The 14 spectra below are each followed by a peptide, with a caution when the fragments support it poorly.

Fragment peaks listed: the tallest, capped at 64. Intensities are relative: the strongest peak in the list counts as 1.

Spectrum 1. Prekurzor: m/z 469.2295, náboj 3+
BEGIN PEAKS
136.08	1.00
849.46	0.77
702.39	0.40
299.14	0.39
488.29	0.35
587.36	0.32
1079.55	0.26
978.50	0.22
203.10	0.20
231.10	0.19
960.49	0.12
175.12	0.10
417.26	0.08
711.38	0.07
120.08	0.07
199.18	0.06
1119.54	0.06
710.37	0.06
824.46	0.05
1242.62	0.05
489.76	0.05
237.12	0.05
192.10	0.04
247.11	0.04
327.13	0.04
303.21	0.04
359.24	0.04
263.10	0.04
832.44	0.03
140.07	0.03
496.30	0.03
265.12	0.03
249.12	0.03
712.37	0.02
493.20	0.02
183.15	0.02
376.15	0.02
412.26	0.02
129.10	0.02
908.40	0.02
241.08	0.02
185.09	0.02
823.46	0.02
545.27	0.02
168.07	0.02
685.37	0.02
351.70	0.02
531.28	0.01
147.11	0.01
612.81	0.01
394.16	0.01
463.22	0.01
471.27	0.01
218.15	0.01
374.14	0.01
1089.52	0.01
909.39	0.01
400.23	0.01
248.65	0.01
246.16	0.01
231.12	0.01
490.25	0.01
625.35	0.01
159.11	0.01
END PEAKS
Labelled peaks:
y_1: 175.12
y_2: 303.21
y_3: 417.26
y_4: 488.29
y_5: 587.36
y_6: 702.39
y_6++: 351.70
y_7: 849.46
y_8: 978.50
y_8++: 489.76
y_9: 1079.55
y_10: 1242.62
b_2: 327.13
y_3-NH3: 400.23
y_4-NH3: 471.27
y_6-NH3: 685.37
y_8-H2O: 960.49
y_9-H2O++: 531.28
y_10-H2O++: 612.81
a_2: 299.14
parent-H2O+++: 463.22
internal-TE-CO: 203.10
internal-TE: 231.10
internal-YT-CO: 237.12
internal-YT-H2O: 247.11
internal-FD: 263.10
internal-YT: 265.12
internal-YTE-H2O: 376.15
internal-YTE: 394.16
internal-TEFD: 493.20
imm F: 120.08
imm Y: 136.08
Top candidate: YYTEFDVANKR (99%)
Mods: none
Monoisotopic mass: 1404.6674 Da
Matched intensity: 86%
Taxon: Trichoplusia ni

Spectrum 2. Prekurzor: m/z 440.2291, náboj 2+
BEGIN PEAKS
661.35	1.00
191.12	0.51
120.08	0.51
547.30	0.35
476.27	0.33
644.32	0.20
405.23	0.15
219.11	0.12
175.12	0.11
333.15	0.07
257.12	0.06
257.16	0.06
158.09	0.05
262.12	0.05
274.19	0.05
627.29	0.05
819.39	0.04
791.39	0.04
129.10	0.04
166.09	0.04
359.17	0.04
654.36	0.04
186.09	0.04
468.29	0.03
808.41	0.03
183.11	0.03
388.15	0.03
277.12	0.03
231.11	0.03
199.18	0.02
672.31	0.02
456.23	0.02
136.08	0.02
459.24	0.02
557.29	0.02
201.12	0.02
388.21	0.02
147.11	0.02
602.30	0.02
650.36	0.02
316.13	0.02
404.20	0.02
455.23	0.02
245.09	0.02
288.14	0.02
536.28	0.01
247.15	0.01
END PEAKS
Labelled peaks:
y_1: 175.12
y_2: 274.19
y_3: 405.23
y_4: 476.27
y_5: 547.30
y_6: 661.35
y_7: 808.41
b_2: 219.11
b_3: 333.15
b_4: 404.20
y_1-NH3: 158.09
y_2-NH3: 257.16
y_3-NH3: 388.21
y_4-NH3: 459.24
y_6-NH3: 644.32
y_7-NH3: 791.39
b_3-NH3: 316.13
a_2: 191.12
internal-NA: 186.09
internal-MV: 231.11
internal-NAA: 257.12
internal-FN: 262.12
imm F: 120.08
Top candidate: AFNAAMVR (99%)
Mods: none
Monoisotopic mass: 878.4433 Da
Matched intensity: 86%
Taxon: Trichoplusia ni

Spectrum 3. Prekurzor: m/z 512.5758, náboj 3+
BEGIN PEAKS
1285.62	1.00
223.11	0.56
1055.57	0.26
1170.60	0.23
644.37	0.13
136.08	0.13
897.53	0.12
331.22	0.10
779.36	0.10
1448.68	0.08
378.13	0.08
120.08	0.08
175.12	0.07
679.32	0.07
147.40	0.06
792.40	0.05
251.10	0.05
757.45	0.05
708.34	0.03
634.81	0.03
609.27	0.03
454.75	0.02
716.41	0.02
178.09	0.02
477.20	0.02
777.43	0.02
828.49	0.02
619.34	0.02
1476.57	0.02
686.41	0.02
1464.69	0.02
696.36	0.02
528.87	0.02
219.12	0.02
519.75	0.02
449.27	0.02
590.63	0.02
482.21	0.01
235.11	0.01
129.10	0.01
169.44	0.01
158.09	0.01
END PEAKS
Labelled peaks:
y_1: 175.12
y_2: 331.22
y_7++: 454.75
y_8: 1055.57
y_9: 1170.60
y_10: 1285.62
y_11: 1448.68
b_2: 251.10
y_1-NH3: 158.09
y_5-NH3: 679.32
y_6-NH3: 792.40
y_10-NH3++: 634.81
a_2: 223.11
internal-DDF: 378.13
internal-DDFV: 477.20
imm F: 120.08
imm Y: 136.08
Top candidate: SYDDFVLSYDRR (99%)
Mods: none
Monoisotopic mass: 1534.7052 Da
Matched intensity: 78%
Taxon: Trichoplusia ni

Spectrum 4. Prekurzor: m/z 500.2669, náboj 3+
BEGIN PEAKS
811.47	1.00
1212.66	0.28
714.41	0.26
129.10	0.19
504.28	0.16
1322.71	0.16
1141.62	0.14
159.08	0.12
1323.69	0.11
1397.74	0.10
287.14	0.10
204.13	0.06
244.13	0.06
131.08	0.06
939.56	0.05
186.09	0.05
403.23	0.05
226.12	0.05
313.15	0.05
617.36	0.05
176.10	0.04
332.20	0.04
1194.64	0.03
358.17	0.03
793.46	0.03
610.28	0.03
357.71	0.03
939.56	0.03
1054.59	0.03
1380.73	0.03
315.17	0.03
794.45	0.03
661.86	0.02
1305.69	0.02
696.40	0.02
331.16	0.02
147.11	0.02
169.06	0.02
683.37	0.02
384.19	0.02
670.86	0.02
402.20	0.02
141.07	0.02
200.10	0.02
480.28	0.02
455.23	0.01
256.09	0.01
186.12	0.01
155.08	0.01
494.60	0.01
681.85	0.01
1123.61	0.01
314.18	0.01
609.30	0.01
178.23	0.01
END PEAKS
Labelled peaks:
y_1: 147.11
y_2: 204.13
y_3: 332.20
y_4: 403.23
y_5: 504.28
y_6: 617.36
y_7: 714.41
y_7++: 357.71
y_8: 811.47
y_9: 939.56
y_10: 1054.59
y_11: 1141.62
y_12: 1212.66
y_13++: 670.86
y_14: 1397.74
b_2: 159.08
b_3: 287.14
b_4: 358.17
y_1-H2O: 129.10
y_2-H2O: 186.12
y_3-H2O: 314.18
y_3-NH3: 315.17
y_5-NH3++: 244.13
y_7-H2O: 696.40
y_8-H2O: 793.46
y_8-NH3: 794.45
y_11-H2O: 1123.61
y_12-H2O: 1194.64
y_13-H2O: 1322.71
y_13-NH3: 1323.69
y_13-H2O++: 661.86
y_14-NH3: 1380.73
b_2-H2O: 141.07
b_8-H2O++: 384.19
a_2: 131.08
parent-NH3+++: 494.60
internal-GQ: 186.09
internal-QA: 200.10
internal-SDK-H2O: 313.15
internal-SDK: 331.16
internal-ASDK: 402.20
internal-PPLTA: 480.28
Top candidate: TGQASDKPPLTAQGK (99%)
Mods: none
Monoisotopic mass: 1497.7787 Da
Matched intensity: 93%
Taxon: Trichoplusia ni

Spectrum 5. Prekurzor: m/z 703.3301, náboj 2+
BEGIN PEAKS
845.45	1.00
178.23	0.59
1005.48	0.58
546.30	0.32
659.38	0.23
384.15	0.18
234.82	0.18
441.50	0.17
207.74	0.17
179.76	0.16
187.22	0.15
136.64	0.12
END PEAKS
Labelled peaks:
y_5: 546.30
y_6: 659.38
y_8: 845.45
y_9: 1005.48
b_4-NH3: 384.15
Top candidate: ATNNC[Carbamidomethyl]GEIQAATR (90%)
Mods: carbamidomethylation on C5
Monoisotopic mass: 1404.6416 Da
Matched intensity: 60%
Taxon: Trichoplusia ni

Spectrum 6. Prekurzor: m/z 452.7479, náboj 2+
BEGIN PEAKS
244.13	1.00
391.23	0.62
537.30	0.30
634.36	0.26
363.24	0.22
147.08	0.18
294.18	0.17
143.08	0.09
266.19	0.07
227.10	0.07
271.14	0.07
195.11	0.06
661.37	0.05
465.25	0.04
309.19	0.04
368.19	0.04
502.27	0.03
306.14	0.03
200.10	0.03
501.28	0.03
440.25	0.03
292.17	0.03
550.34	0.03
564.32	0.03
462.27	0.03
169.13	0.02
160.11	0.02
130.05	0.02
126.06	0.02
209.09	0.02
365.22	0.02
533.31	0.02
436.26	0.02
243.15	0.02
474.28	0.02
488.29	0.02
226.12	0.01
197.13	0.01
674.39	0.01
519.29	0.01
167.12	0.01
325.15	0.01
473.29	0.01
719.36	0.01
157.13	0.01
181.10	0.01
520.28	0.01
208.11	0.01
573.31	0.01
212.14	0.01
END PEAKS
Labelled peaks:
y_1: 147.08
y_2: 244.13
y_4: 440.25
y_5: 537.30
y_6: 634.36
b_2: 143.08
b_3: 271.14
b_4: 368.19
b_5: 465.25
b_7: 661.37
y_1-NH3: 130.05
y_2-H2O: 226.12
y_2-NH3: 227.10
y_5-NH3: 520.28
a_3: 243.15
internal-PP-CO: 167.12
internal-PV-CO: 169.13
internal-PP: 195.11
internal-PV: 197.13
internal-AQ: 200.10
internal-PPP: 292.17
internal-PPV: 294.18
internal-PPPV: 391.23
internal-PPPVP: 488.29
Top candidate: AAQPPPVPQ (99%)
Mods: none
Monoisotopic mass: 903.4814 Da
Matched intensity: 81%
Taxon: Trichoplusia ni

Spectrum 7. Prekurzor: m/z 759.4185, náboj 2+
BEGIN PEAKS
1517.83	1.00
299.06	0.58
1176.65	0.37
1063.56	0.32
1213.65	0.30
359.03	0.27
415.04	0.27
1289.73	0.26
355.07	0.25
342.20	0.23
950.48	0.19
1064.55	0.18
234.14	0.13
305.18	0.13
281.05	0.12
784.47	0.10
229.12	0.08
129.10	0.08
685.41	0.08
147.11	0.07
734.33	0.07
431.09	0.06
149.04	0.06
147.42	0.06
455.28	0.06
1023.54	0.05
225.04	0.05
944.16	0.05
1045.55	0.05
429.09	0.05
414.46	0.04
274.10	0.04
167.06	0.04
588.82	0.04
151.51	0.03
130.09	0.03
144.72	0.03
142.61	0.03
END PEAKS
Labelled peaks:
y_1: 147.11
y_2: 234.14
y_3: 305.18
y_8: 950.48
y_9: 1063.56
y_10: 1176.65
y_10++: 588.82
y_11: 1289.73
b_2: 229.12
b_3: 342.20
b_4: 455.28
b_10: 1213.65
y_1-H2O: 129.10
y_1-NH3: 130.09
y_9-H2O: 1045.55
parent: 1517.83
internal-DAS: 274.10
Top candidate: LDILLNRPYDASK (99%)
Mods: none
Monoisotopic mass: 1516.8249 Da
Matched intensity: 58%

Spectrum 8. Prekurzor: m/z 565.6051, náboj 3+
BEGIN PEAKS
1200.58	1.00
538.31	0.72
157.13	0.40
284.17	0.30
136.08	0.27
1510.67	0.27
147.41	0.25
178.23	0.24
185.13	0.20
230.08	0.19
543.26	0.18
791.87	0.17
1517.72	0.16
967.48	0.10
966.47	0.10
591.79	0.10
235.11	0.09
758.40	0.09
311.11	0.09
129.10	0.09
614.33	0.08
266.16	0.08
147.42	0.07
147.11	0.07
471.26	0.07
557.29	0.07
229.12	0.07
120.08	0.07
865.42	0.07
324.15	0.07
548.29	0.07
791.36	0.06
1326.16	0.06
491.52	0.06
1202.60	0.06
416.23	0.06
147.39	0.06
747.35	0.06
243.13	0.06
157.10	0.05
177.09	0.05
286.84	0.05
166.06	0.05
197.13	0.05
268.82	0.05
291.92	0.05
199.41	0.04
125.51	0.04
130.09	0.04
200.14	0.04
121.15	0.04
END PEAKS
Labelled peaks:
y_1: 147.11
y_2: 284.17
y_7: 865.42
y_8: 966.47
y_10: 1200.58
y_12: 1510.67
y_13++: 791.36
b_2: 185.13
y_1-H2O: 129.10
y_1-NH3: 130.09
y_2-H2O: 266.16
y_9-H2O++: 543.26
y_10-H2O++: 591.79
y_13-CH4SO: 1517.72
a_2: 157.13
internal-VG: 157.10
internal-YM[Oxidation]: 311.11
imm F: 120.08
imm Y: 136.08
y_8 isotope: 967.48
Top candidate: LAYM[Oxidation]PHTYFVGDHK (99%)
Mods: oxidation on M4
Monoisotopic mass: 1693.7923 Da
Matched intensity: 54%
Taxon: Trichoplusia ni

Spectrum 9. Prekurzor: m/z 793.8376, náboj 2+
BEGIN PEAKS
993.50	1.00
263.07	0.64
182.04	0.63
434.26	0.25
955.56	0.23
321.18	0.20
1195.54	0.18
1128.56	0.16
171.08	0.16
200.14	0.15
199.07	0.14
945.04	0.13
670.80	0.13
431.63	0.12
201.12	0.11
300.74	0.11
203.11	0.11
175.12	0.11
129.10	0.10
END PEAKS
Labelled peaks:
y_3: 321.18
y_4: 434.26
y_8: 993.50
b_2: 263.07
y_1-H2O: 129.10
b_2-CH4SO: 199.07
internal-LS: 201.12
Top candidate: DM[Oxidation]ESDPEFWLSSK (90%)
Mods: oxidation on M2
Monoisotopic mass: 1585.6606 Da
Matched intensity: 52%
Taxon: Trichoplusia ni

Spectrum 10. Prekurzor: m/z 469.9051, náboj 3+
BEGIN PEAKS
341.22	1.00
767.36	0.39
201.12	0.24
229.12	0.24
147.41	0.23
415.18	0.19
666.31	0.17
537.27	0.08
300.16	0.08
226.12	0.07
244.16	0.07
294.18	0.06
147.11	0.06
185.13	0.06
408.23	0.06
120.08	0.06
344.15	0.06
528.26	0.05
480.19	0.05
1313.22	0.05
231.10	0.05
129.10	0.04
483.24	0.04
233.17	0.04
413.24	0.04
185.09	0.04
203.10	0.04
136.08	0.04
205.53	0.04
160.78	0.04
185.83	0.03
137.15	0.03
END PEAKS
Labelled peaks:
y_1: 147.11
y_2: 294.18
y_3: 408.23
y_4: 537.27
y_5: 666.31
y_6: 767.36
b_2: 229.12
b_5: 528.26
y_1-H2O: 129.10
a_2: 201.12
internal-LDA: 300.16
internal-DLD: 344.15
internal-DLDA: 415.18
imm F: 120.08
Top candidate: LDLDAITEENFK (99%)
Mods: none
Monoisotopic mass: 1406.6929 Da
Matched intensity: 48%

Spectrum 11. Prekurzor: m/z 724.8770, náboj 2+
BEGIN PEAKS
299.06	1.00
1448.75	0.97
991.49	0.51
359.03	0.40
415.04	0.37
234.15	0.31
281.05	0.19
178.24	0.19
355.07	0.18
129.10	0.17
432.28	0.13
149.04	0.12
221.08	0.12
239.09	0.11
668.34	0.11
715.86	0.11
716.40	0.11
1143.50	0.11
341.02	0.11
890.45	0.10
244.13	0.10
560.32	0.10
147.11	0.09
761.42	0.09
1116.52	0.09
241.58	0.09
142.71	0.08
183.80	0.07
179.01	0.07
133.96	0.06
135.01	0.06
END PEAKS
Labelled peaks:
y_1: 147.11
y_2: 234.15
y_4: 432.28
y_8: 890.45
y_9: 991.49
y_12++: 668.34
y_1-H2O: 129.10
parent: 1448.75
Top candidate: LTDKTEAEEVVSK (99%)
Mods: none
Monoisotopic mass: 1447.7406 Da
Matched intensity: 38%
Taxon: Trichoplusia ni

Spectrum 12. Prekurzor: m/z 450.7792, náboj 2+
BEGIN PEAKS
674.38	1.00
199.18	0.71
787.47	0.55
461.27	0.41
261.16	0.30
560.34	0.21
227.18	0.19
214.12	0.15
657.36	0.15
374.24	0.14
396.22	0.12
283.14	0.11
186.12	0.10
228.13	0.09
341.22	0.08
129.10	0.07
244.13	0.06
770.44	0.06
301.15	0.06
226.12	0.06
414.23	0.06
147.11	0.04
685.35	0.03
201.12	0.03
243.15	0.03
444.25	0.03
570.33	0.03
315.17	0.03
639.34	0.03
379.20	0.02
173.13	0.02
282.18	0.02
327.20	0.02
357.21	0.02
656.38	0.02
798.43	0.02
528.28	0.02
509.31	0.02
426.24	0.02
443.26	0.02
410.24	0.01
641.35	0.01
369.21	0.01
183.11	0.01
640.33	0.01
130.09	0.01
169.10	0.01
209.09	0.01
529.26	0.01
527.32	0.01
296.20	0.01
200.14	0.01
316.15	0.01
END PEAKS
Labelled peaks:
y_1: 147.11
y_2: 261.16
y_3: 374.24
y_4: 461.27
y_5: 560.34
y_6: 674.38
y_7: 787.47
b_2: 227.18
b_3: 341.22
b_5: 527.32
y_1-H2O: 129.10
y_1-NH3: 130.09
y_2-H2O: 243.15
y_2-NH3: 244.13
y_3-NH3: 357.21
y_4-H2O: 443.26
y_4-NH3: 444.25
y_6-H2O: 656.38
y_6-NH3: 657.36
y_7-NH3: 770.44
b_5-H2O: 509.31
a_2: 199.18
internal-SL-CO: 173.13
internal-SL-H2O: 183.11
internal-NV-CO: 186.12
internal-LN-CO: 200.14
internal-SL: 201.12
internal-NV: 214.12
internal-LN: 228.13
internal-NVS-H2O: 283.14
internal-NVS: 301.15
internal-SLN: 315.17
internal-LNV: 327.20
internal-LNVS: 414.23
Top candidate: ILNVSLNK (99%)
Mods: none
Monoisotopic mass: 899.5440 Da
Matched intensity: 91%

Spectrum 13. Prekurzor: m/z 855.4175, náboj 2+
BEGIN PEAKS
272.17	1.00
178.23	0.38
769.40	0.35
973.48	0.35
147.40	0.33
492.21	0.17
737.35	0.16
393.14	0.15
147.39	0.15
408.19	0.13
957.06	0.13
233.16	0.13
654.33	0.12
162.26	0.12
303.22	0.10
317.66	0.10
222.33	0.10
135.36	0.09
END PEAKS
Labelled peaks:
y_2: 272.17
y_6: 769.40
y_8: 973.48
b_7: 737.35
y_5-H2O: 654.33
b_4-H2O: 393.14
b_5-H2O: 492.21
Top candidate: [Gln->pyro-Glu]-QPDSVNLGFPVWDPR (60%)

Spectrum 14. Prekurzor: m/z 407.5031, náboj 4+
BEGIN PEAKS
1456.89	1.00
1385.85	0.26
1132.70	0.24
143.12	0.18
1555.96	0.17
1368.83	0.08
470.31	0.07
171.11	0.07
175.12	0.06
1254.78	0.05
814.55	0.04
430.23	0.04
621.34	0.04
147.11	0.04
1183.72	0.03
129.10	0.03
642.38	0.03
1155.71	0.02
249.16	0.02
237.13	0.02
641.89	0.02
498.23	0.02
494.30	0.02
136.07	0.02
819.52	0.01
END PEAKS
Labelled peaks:
y_1: 175.12
y_4: 470.31
y_11: 1132.70
y_13: 1385.85
y_14: 1456.89
y_15: 1555.96
b_2: 171.11
y_7-NH3: 819.52
y_13-NH3: 1368.83
a_2: 143.12
Top candidate: AVAPRPAAGPLRPVVR (90%)
Mods: none
Monoisotopic mass: 1625.9842 Da
Matched intensity: 83%

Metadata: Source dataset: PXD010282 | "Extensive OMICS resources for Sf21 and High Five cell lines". The study covers Spodoptera frugiperda and Trichoplusia ni. Proteolysis was carried out with trypsin. These are deconvoluted peaks, so an ion of higher charge, the precursor included, can appear at its 1+ m/z.